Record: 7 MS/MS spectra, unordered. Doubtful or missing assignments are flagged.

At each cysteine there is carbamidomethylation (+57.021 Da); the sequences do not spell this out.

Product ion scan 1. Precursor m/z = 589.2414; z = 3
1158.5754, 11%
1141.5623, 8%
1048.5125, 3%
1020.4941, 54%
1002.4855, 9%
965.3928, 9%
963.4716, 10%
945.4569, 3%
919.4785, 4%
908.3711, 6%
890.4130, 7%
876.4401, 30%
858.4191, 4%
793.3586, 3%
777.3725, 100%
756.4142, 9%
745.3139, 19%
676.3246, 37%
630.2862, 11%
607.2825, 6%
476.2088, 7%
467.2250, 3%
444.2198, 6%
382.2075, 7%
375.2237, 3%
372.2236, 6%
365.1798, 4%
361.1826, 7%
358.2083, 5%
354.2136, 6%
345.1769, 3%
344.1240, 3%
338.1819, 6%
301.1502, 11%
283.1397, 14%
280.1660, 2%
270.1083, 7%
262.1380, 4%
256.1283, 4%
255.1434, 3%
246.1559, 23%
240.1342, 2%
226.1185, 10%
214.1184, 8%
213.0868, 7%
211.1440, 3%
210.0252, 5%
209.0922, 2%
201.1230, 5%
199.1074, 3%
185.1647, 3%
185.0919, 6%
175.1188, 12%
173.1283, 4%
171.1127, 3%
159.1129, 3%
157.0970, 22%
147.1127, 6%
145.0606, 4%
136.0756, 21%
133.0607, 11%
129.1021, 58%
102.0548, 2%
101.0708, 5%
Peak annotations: none made
Candidate: no peptide assigned

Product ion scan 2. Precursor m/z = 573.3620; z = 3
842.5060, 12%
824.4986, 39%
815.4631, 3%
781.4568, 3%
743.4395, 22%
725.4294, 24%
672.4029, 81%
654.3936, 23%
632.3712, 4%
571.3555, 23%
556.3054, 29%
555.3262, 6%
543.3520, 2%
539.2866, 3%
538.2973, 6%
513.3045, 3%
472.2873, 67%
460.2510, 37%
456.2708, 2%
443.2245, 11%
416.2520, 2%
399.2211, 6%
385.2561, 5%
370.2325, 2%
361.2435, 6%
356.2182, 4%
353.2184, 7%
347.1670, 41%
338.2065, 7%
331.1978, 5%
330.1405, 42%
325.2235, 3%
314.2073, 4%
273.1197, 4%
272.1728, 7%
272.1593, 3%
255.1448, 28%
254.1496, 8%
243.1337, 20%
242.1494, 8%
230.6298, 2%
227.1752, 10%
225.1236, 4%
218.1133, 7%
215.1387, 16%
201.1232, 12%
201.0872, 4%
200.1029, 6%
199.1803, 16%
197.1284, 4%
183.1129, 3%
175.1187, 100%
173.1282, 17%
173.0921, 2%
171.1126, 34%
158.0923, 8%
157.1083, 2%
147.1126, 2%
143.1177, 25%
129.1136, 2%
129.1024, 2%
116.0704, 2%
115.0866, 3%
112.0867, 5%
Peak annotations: none made
Candidate: not identified

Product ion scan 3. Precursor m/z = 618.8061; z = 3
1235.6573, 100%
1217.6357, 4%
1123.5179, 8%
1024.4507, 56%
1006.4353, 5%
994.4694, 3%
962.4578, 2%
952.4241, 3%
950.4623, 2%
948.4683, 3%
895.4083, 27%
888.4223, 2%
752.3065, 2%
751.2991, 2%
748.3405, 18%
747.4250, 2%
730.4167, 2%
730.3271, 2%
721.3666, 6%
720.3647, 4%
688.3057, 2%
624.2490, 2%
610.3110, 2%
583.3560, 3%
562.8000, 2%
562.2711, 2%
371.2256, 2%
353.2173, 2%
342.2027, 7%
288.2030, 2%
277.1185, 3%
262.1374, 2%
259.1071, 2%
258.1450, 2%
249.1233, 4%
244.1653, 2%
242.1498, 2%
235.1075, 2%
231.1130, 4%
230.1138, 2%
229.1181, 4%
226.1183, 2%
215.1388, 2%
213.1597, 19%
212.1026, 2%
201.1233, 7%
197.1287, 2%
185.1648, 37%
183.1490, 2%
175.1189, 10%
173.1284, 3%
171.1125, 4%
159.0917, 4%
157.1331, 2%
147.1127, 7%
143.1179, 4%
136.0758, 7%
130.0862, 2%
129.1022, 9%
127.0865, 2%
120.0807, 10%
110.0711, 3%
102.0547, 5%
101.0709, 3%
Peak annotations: none made
Candidate: unidentified

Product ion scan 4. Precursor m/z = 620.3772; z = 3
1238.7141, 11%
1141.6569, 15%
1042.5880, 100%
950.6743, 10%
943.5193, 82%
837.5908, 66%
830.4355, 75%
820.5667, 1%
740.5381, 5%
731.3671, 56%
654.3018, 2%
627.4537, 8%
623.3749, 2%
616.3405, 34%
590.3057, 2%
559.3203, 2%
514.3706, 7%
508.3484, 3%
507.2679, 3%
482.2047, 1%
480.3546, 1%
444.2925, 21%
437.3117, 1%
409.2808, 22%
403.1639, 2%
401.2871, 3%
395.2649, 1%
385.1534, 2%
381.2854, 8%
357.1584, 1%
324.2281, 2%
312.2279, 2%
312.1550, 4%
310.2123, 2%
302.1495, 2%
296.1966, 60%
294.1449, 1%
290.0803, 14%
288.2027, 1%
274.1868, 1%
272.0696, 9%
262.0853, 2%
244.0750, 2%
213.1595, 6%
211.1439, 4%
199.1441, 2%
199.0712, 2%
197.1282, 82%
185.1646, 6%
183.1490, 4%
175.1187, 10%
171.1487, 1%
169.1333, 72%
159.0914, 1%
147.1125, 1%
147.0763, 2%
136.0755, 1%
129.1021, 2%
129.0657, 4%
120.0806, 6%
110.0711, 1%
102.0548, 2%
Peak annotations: none made
Candidate: no reliable match

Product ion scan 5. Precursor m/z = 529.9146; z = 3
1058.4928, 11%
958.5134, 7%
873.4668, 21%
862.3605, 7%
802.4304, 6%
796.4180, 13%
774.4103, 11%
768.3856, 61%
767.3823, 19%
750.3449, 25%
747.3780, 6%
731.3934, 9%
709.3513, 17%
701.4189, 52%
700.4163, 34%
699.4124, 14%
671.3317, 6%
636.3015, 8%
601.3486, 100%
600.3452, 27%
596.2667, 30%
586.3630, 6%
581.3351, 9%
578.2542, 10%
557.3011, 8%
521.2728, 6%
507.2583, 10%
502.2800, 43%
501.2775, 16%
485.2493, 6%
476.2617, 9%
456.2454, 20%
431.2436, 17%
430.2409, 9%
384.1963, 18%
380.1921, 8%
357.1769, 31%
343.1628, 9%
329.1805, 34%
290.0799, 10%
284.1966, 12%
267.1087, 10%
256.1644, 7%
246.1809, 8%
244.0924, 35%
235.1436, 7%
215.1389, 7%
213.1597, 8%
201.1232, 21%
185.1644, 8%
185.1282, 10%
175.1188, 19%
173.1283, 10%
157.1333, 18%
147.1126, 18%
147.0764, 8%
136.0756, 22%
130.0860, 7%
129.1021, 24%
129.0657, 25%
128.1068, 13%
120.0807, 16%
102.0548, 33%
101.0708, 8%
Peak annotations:
  147.11 y1
  246.18 y2
  507.26 y4
  636.30 y5
  750.34 y6
  267.11 b2
  380.19 b3
  596.27 b5
  709.35 b6
  129.10 y1-H2O
  130.09 y1-NH3
  862.36 y7-NH3
  578.25 b5-H2O
  102.05 a1
Candidate: EHITDLENECTVK
Match confidence: 99%
Modified residues: only the fixed ones
Molecular formula: C65H106N18O26S
Calculated mass: 1586.7246 Da
Matched intensity: 19%
Protein: Nuclear pore complex protein TPRb (NbTPRb, W6JJB4)
Location: 1000-1012

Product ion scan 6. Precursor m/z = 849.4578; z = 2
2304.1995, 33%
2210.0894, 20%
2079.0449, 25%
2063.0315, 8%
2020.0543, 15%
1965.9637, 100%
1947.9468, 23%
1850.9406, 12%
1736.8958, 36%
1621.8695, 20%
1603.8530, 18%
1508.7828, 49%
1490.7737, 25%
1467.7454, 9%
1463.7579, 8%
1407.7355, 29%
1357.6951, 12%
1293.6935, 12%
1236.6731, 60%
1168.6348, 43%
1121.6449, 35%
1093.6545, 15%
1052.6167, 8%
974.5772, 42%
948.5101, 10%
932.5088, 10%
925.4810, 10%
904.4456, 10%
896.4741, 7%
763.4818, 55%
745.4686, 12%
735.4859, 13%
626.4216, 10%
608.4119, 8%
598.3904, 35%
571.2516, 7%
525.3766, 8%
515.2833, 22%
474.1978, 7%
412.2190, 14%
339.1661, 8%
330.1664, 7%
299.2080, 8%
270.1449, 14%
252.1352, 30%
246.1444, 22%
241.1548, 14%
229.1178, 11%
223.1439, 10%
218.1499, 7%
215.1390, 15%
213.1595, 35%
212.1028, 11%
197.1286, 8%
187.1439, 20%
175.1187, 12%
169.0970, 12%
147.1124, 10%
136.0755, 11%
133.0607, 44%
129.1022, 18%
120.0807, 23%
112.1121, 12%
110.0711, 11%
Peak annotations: none made
Candidate: unknown

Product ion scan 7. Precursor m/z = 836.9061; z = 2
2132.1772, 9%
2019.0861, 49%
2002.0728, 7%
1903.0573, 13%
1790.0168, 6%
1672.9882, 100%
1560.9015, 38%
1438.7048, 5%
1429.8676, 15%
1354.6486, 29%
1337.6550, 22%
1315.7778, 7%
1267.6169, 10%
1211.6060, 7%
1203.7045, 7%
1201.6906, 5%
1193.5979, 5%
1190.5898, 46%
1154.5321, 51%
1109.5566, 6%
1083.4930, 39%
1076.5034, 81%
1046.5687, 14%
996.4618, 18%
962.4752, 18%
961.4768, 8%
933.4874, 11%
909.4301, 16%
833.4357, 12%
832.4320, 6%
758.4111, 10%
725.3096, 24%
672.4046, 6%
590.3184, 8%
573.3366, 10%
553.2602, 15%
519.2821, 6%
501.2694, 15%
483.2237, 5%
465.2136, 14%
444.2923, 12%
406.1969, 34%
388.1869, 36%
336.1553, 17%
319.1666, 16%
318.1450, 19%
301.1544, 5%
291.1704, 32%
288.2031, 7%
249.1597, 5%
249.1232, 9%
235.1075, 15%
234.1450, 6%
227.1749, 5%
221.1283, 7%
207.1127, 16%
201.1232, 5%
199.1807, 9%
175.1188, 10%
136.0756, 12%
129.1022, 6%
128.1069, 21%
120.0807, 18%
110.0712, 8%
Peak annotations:
  175.12 y1
  288.20 y2
  444.29 y4
  573.34 y5
  672.40 y6
  832.43 y7
  961.48 y8
  1076.50 y9
  235.11 b2
  336.16 b3
  483.22 b4
  318.15 b3-H2O
  465.21 b4-H2O
  207.11 a2
  120.08 imm F
  833.44 y7 13C
  962.48 y8 13C
Candidate: SFTFIDECVEGVLR selected as M+1
Match confidence: 90%
Modified residues: only the fixed ones
Molecular formula: C74H114N18O24S
Calculated mass: 1670.7974 Da
Matched intensity: 25%

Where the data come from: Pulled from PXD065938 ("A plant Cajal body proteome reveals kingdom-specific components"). Species of origin: Nicotiana benthamiana. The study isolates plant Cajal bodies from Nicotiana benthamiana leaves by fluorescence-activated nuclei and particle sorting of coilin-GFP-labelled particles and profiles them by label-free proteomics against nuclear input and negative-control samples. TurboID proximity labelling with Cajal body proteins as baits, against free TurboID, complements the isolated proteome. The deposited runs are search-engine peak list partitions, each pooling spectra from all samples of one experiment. Proteins were digested with trypsin. The software merged each recognised isotope cluster into one peak at charge 1.